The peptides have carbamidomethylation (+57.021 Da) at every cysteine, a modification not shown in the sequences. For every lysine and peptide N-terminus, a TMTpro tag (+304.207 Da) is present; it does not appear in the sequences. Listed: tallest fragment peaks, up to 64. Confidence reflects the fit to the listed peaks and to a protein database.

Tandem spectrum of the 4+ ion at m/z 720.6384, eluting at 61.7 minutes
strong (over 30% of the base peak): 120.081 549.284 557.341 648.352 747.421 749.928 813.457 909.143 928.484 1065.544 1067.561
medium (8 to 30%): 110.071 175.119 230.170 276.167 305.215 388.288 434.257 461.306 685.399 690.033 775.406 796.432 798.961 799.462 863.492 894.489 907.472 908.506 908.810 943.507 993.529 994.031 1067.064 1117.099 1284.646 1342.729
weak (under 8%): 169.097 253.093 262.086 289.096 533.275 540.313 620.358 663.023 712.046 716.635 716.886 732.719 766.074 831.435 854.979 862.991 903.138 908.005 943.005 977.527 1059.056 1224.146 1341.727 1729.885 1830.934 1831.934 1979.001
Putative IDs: {"EDVVFTCQVKHDQQPAITR": "confident, 99%"}
Modifications: only the fixed ones
Mass error: -0.4 ppm
Intensity explained: 69%
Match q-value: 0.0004
Measured neutral mass: 2878.524 Da
Order taken from the database: V9-K10, P15-I17
Explained peaks: {"747.421": "b4", "648.352": "b3", "120.081": "immonium F", "549.284": "b2", "557.341": "y5", "813.457": "y7", "928.484": "y8", "1065.544": "y9", "894.489": "b5", "994.031": "y14++ M+1", "175.119": "y1", "110.071": "immonium H", "685.399": "y6", "305.215": "whole tag", "799.462": "y11++ M+1", "993.529": "y14++", "796.432": "y7-NH3", "798.961": "y11++", "276.167": "y2", "908.506": "b10++ M+1", "1067.064": "y15++", "434.257": "b1", "533.275": "y9++", "977.527": "b6-H2O", "943.005": "y13++", "620.358": "a3", "289.096": "internal-CQ", "908.005": "b10++", "862.991": "y12++", "262.086": "internal-TC", "540.313": "y5-NH3", "169.097": "internal-PA", "253.093": "internal-HD"}

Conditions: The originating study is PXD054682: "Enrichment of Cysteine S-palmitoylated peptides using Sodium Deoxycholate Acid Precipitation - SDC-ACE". Species listed for the study: Acyrthosiphon pisum and Mus musculus. Experimental condition: material: tissue membrane protein fraction (pooled TMT mix of six tissues); tmt channels: kidney, heart, brain, liver, brown adipose tissue, white adipose tissue (2 replicates each), tissue mixture; extract: SDC-ACE enriched de-palmitoylated peptides; method: TMTpro labelling, high pH RP fractionation, Orbitrap Exploris 480, HCD; fraction: high pH fraction 04. Digested with trypsin. The data were collected using HCD fragmentation.